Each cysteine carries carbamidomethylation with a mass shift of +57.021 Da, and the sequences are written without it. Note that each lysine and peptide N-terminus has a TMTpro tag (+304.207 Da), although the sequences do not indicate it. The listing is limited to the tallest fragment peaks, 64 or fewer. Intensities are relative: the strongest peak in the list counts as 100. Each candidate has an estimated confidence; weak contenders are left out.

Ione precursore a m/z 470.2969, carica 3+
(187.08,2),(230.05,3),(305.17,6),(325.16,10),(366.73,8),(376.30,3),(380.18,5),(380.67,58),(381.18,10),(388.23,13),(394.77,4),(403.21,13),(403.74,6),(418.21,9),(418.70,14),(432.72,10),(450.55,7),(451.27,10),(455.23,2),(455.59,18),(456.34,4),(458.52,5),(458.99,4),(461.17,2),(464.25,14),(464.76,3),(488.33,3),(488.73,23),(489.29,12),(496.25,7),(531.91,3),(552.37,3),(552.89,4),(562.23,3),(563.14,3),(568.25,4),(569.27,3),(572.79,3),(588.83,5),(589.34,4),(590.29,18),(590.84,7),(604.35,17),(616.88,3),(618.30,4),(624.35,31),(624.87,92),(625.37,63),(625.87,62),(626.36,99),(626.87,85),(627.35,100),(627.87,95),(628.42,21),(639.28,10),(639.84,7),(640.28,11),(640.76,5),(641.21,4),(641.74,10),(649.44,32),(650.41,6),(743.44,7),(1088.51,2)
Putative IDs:
* IGERPTK - 0.90
Mods: only the fixed ones
Elemental formula: C50[13C]14H111N13[15N]4O17
Calculated monoisotopic mass: 1407.8695 Da
Matched intensity: 17%
Bond coverage: 5 of 6
Organism: Streptomyces formicae
Precursor neutral mass: 1407.869 Da
Order not fixed by the main ion series: G2-E3
Peak annotations: 325.16 = y3++ or y6-H2O+++, 380.67 = b4++, 403.21 = y4++, 418.21 = b1, 451.27 = y1, 464.25 = parent-H2O+++, 496.25 = y6++, 552.37 = y2, 604.35 = b3, 649.44 = y3, 650.41 = y3 iso1, 743.44 = b4-NH3

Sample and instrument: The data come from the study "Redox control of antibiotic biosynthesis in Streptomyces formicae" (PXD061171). The sample under study is from Streptomyces formicae. Experimental condition: material: whole-cell biomass; medium: SFM agar; time: 5 days growth. Peptides were generated by digestion with trypsin. Note that the data were acquired on Orbitrap Eclipse with CID fragmentation. Fragments were measured at unit resolution, so match them within 0.5 m/z.